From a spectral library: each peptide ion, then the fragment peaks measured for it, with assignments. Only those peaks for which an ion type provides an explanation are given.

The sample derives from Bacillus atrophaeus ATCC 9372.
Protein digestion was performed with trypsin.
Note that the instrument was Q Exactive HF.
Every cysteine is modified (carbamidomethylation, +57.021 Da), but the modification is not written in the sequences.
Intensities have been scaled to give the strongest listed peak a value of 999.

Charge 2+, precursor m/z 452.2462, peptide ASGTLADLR
86.097 999 imm. L/I
131.081 207 a2
141.066 56 b2-H2O
159.076 186 b2
175.119 122 y1
198.086 82 b3-H2O
288.203 585 y2
403.230 77 y3
474.262 203 y4
587.349 183 y5
745.422 112 y7
Match confidence: 0.90

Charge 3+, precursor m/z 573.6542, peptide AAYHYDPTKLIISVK
129.102 999 y1-H2O
130.086 301 y1-NH3
136.075 477 imm. Y
147.112 411 y1
333.210 167 y3
400.780 141 y7++
416.152 112 int HYD
446.294 230 y4
499.833 290 y9++
559.383 185 y5
606.266 137 b5
672.463 322 y6
721.288 592 b6
901.378 141 b8-H2O
919.401 125 b8
Match confidence: 0.99